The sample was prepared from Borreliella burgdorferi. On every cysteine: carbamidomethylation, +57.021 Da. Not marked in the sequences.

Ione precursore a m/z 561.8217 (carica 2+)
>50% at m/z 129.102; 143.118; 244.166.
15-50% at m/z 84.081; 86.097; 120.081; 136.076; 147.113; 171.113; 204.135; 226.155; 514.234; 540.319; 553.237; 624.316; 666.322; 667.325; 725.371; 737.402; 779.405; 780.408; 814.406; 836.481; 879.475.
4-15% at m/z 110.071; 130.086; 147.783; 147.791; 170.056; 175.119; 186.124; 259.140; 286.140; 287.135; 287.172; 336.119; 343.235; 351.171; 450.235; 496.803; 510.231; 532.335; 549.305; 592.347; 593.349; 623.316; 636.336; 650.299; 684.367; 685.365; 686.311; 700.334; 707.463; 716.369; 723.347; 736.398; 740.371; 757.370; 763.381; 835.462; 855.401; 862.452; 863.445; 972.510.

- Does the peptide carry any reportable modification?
  Affirmative: phosphorylation on T5.

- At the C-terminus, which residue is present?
  K, lysine.

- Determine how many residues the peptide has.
  Residue count: 9.

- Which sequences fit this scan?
  LKTIT[+79.9663]KNPK, probability 98%

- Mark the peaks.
  y2 = 244.166 | y1-H2O = 129.102 | y6 = 780.408 | y5 = 667.325 | y1 = 147.113 | K-NH3 immonium = 84.081 | L/I immonium = 86.097 | b7 = 879.475 | y2-H2O = 226.155 | y1-NH3 = 130.086 | y6-NH3 = 763.381 | y5-NH3 = 650.299 | b3 = 343.235 | b7-NH3 = 862.452 | y7-H2O = 863.445

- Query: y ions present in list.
  y1, y2, y5 and y6.